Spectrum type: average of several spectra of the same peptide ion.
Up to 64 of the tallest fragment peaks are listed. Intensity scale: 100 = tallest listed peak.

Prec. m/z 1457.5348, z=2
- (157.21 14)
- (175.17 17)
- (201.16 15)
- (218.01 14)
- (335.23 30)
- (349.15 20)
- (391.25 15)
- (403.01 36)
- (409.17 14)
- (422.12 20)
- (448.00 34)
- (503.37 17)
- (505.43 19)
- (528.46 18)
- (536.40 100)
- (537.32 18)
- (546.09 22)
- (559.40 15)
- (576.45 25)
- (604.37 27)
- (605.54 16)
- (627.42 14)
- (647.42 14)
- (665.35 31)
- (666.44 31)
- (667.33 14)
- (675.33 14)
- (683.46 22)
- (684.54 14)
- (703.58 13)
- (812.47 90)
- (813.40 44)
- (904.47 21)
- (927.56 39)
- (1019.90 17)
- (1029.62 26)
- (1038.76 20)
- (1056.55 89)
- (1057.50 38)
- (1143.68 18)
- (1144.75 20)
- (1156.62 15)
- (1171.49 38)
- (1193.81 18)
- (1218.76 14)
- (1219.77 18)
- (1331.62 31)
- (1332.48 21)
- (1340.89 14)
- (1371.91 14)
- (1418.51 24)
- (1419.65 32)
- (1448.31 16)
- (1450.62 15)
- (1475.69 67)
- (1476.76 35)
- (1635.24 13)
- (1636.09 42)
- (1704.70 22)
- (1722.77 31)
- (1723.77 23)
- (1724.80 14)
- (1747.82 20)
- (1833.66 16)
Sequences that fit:
* VGVGC[+57.0215]MVNSC[+57.0215]QSC[+57.0215]GSC[+57.0215]DEDFENSC[+57.0215]R	99%
Modifications: carbamidomethylation on C5, carbamidomethylation on C10, carbamidomethylation on C13, carbamidomethylation on C16 and carbamidomethylation on C24
Elemental formula: C109H172N36O46S6
Share of listed intensity explained: 56%
Assignments:
- (157.21 14) "b2"
- (175.17 17) "y1"
- (201.16 15) "n/a"
- (218.01 14) "n/a"
- (335.23 30) "y2"
- (349.15 20) "n/a"
- (391.25 15) "n/a"
- (403.01 36) "n/a"
- (409.17 14) "n/a"
- (422.12 20) "n/a"
- (448.00 34) "n/a"
- (503.37 17) "n/a"
- (505.43 19) "n/a"
- (528.46 18) "n/a"
- (536.40 100) "y4"
- (537.32 18) "y4 isotope"
- (546.09 22) "n/a"
- (559.40 15) "n/a"
- (576.45 25) "a6"
- (604.37 27) "b6"
- (605.54 16) "n/a"
- (627.42 14) "n/a"
- (647.42 14) "y5-H2O"
- (665.35 31) "y5"
- (666.44 31) "n/a"
- (667.33 14) "n/a"
- (675.33 14) "n/a"
- (683.46 22) "n/a"
- (684.54 14) "n/a"
- (703.58 13) "b7"
- (812.47 90) "y6"
- (813.40 44) "y6 isotope"
- (904.47 21) "b9"
- (927.56 39) "y7"
- (1019.90 17) "n/a"
- (1029.62 26) "n/a"
- (1038.76 20) "n/a"
- (1056.55 89) "y8"
- (1057.50 38) "y8 isotope"
- (1143.68 18) "n/a"
- (1144.75 20) "n/a"
- (1156.62 15) "n/a"
- (1171.49 38) "y9"
- (1193.81 18) "n/a"
- (1218.76 14) "n/a"
- (1219.77 18) "n/a"
- (1331.62 31) "y10"
- (1332.48 21) "y10 isotope"
- (1340.89 14) "n/a"
- (1371.91 14) "n/a"
- (1418.51 24) "y11"
- (1419.65 32) "n/a"
- (1448.31 16) "n/a"
- (1450.62 15) "n/a"
- (1475.69 67) "y12"
- (1476.76 35) "y12 isotope"
- (1635.24 13) "n/a"
- (1636.09 42) "n/a"
- (1704.70 22) "y14-H2O"
- (1722.77 31) "y14"
- (1723.77 23) "y14 isotope"
- (1724.80 14) "n/a"
- (1747.82 20) "n/a"
- (1833.66 16) "y15-NH3"

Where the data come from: The biological material was derived from Zea mays. These are HCD spectra. MS2 resolution: low (0.5 m/z tolerance).